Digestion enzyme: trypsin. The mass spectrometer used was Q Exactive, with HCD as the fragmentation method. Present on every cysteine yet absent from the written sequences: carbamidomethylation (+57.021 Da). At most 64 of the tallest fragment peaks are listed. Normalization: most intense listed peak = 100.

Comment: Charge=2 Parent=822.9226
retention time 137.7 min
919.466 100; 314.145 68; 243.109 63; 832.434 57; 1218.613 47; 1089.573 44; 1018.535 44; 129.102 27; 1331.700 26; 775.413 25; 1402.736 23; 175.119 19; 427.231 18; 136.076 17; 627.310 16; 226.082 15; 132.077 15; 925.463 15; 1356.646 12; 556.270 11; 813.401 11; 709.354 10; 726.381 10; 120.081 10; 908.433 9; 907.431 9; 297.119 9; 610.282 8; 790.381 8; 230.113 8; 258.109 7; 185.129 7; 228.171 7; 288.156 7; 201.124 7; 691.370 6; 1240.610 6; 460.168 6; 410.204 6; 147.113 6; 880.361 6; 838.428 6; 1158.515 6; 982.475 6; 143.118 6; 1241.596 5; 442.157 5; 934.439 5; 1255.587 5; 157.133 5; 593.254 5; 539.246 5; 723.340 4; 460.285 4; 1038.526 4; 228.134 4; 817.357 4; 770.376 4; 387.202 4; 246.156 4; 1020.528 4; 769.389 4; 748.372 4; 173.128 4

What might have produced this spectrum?
NQALEAVSGPSMTLAR
Confidence: 99%
Alternatives: none found

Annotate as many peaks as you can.
175.119 is y(1), 246.156 is y(2), 460.285 is y(4), 775.413 is y(7), 832.434 is y(8), 919.466 is y(9), 1018.535 is y(10), 1089.573 is y(11), 1218.613 is y(12), 1331.700 is y(13), 1402.736 is y(14), 243.109 is b(2), 314.145 is b(3), 427.231 is b(4), 556.270 is b(5), 627.310 is b(6), 726.381 is b(7), 226.082 is b(2)-NH3, 297.119 is b(3)-NH3, 410.204 is b(4)-NH3, 539.246 is b(5)-NH3, 610.282 is b(6)-NH3, 709.354 is b(7)-NH3, 157.133 is internal AL-CO, 185.129 is internal AL

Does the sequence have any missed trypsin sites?
No.